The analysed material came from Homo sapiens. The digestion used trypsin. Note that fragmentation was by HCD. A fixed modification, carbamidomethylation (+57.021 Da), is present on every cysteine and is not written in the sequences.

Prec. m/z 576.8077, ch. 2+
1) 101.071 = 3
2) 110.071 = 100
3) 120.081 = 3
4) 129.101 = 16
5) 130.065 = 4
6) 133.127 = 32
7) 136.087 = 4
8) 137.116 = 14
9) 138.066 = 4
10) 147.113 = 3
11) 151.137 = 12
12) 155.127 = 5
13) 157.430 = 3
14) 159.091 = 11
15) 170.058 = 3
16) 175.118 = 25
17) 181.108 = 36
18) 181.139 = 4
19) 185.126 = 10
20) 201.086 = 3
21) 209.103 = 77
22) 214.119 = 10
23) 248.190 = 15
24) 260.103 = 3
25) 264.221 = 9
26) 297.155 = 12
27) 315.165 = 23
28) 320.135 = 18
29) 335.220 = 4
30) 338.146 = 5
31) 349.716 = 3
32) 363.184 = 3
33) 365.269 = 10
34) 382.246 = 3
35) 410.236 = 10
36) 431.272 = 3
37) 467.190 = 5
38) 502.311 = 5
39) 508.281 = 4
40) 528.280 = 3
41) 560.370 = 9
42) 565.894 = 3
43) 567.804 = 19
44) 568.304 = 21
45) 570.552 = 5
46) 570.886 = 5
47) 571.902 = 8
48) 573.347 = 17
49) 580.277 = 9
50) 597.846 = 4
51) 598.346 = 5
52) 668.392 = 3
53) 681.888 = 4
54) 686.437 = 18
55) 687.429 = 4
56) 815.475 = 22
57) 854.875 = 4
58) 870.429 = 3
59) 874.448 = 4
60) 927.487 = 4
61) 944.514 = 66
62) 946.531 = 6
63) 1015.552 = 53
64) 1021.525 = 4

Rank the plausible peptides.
{"HAEELAAQKR": 0.99}

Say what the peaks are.
- 110.071: imm(H)
- 209.103: b2+
- 944.514: y8+
- 1015.552: y9+
- 181.108: a2+
- 175.118: y1+
- 815.475: y7+
- 568.304: p-NH3++
- 567.804: p-H2O++
- 686.437: y6+
- 320.135: b3-H2O+
- 573.347: y5+
- 580.277: b5+
- 502.311: y4+
- 338.146: b3+
- 467.190: b4+
- 508.281: y9++
- 927.487: y8-NH3+
- 431.272: y3+
- 101.071: imm(Q)
- 201.086: internal AE

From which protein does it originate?
Cyclin-T1 (CCNT1, O60563), residues 396 to 405.